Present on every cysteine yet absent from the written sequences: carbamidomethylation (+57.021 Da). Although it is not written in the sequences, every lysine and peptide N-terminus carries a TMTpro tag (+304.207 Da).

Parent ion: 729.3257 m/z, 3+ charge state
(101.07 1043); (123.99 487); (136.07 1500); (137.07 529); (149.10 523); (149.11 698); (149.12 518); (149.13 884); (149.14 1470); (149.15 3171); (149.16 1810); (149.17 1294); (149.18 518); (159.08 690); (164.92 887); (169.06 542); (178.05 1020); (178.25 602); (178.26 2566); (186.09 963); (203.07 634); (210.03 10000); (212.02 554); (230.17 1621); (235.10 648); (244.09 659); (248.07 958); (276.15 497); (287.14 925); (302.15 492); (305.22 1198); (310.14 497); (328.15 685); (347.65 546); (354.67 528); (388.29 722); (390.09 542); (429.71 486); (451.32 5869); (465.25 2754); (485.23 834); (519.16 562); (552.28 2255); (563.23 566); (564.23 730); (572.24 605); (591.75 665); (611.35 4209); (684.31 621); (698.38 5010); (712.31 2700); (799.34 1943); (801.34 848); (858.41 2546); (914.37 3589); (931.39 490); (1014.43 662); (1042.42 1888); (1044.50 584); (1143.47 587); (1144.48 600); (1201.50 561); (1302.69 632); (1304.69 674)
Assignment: CSCSDQTGQCSCK (0.99)
Modifications: only the fixed ones
Formula: C71[13C]14H142N22[15N]4O32S4
Precursor error: +1.6 ppm
Protein match: Laminin subunit alpha-2 (Lama2, Q60675)
Organism: Mus musculus
Measured neutral mass: 2184.955 Da
Peak annotations: y1 (451.32), y3 (698.38), y2 (611.35), b5 (914.37), b1 (465.25), b3 (712.31), y4 (858.41), b2 (552.28), b4 (799.34), b6 (1042.42), cleaved tag (305.22), imm. Q (101.07), internal-GQ (186.09), internal-SC (248.07), internal-QTG (287.14), internal-TG (159.08), a6 (1014.43), internal-DQ (244.09), internal-SD (203.07), a3 (684.31), b7+i (1144.48), b7 (1143.47), y4(2+) (429.71)

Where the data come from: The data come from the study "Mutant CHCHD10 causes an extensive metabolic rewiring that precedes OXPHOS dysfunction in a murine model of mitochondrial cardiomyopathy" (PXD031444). Sample origin: Mus musculus. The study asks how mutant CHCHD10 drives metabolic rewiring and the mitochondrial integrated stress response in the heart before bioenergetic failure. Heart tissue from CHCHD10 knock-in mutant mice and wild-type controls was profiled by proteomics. Sample conditions: material: heart. The enzyme used for digestion was trypsin. Instrument and fragmentation method: Orbitrap Fusion Lumos, HCD.